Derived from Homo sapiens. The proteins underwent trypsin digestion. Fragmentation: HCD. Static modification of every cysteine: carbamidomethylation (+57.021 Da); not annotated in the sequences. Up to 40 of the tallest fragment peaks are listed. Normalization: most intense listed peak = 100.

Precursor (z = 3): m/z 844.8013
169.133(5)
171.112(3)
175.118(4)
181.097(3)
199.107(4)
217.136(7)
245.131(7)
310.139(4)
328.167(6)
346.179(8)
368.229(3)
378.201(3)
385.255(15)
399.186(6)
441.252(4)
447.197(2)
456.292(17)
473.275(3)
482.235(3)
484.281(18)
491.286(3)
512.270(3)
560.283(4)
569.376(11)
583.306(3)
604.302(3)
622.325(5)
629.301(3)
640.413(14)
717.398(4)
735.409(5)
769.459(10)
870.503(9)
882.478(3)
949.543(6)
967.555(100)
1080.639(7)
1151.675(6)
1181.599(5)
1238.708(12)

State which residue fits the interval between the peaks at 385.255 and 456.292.
The gap equals 71.037 and corresponds to alanine (A), which has a residue mass of 71.037.

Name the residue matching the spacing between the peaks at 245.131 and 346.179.
The peaks are 101.048 apart, matching threonine (T) with residue mass 101.048.

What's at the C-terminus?
R, that is, arginine.

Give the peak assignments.
967.555 (y9), 484.281 (y9^2), 456.292 (y4), 385.255 (y3), 640.413 (y6), 1238.708 (y12), 569.376 (y5), 769.459 (y7), 870.503 (y8), 346.179 (b3), 217.136 (a2), 1080.639 (y10), 245.131 (b2), 1151.675 (y11), 949.543 (y9-H2O), 399.186 (int PTEA), 328.167 (b3-H2O), 735.409 (b6), 622.325 (b5), 1181.599 (b10), 199.107 (int PT), 441.252 (b4-H2O), 717.398 (b6-H2O), 175.118 (y1), 171.112 (int PT-CO), 882.478 (b7), 368.229 (y3-NH3), 583.306 (int PTEALA), 378.201 (int TLY), 491.286 (int TLYL), 181.097 (int PT-H2O), 512.270 (int PTEAL), 447.197 (int FANN)

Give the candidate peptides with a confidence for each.
LMTLYLFANNLSALPTEALAPLR (99%)

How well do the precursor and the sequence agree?
The theoretical m/z is 844.8013, which gives an error of 0.0 ppm.

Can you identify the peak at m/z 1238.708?
Assignment for m/z 1238.708: y12, i.e. the last 12 residues (SALPTEALAPLR), charge 1+.

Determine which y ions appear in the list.
y1, y3, y4, y5, y6, y7, y8, y9, y10, y11 and y12.